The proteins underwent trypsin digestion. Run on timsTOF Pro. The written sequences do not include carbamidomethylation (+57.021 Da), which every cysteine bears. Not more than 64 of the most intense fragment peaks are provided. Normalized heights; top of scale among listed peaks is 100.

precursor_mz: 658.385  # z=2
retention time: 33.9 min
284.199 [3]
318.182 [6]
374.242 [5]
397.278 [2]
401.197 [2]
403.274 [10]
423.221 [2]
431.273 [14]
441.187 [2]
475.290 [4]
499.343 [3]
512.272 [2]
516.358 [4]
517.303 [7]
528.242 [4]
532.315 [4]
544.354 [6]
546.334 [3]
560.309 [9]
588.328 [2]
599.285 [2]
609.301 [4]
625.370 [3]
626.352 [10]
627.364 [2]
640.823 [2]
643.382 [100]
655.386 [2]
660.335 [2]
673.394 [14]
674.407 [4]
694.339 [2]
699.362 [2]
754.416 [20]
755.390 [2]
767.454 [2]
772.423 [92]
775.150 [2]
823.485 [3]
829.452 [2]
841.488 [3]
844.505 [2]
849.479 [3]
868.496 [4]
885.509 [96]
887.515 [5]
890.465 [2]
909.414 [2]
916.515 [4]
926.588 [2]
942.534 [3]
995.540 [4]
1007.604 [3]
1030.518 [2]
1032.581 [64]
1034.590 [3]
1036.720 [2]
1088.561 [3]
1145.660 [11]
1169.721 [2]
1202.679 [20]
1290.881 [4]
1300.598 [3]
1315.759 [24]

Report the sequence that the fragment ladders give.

The precursor's neutral mass is 1314.755 Da, given m/z 658.385 and charge 2+.

From a start of water plus a proton (19.018), the y ions read from the C-terminal end:
y? 374.242: +355.224 = a gap, left open
y? 475.290: +101.048 = T
y? 546.334: +71.044 = A
y? 643.382: +97.048 = P
y? 772.423: +129.041 = E
y? 885.509: +113.086 = L/I
y? 1032.581: +147.072 = F
y? 1145.660: +113.079 = L/I
y? 1202.679: +57.019 = G
Mass difference, last y ion to MH+: 113.08 = L/I

b series from the N-terminal end, starting value H+ (1.007):
b? 284.199: +283.192 = a gap, left open
b? 431.273: +147.074 = F
b? 544.354: +113.081 = L/I
b? 673.394: +129.040 = E
b? 841.488: +168.094 = possibly A + P
b? 942.534: +101.046 = T
Delta mass, final b ion to full peptide (MH+ minus water): 355.22 = a gap, left open

Together the steps give LGLFLEPAT(355.224 Da), with each open stretch written as its mass. L is written for L/I.

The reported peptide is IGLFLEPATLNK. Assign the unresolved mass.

LNK weighs 355.222, for the gap of 355.224.
The peptide's calculated mass is 1314.755 Da.

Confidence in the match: 99%
Fragment annotation:
374.242,y3
475.290,y4
546.334,y5
643.382,y6
772.423,y7
885.509,y8
1032.581,y9
1145.660,y10
1202.679,y11
284.199,b3
431.273,b4
544.354,b5
673.394,b6
841.488,b8
942.534,b9
625.370,y6-H2O
626.352,y6-NH3
754.416,y7-H2O
755.390,y7-NH3
655.386,b6-H2O
823.485,b8-H2O
403.274,a4
516.358,a5
318.182,internal-GLF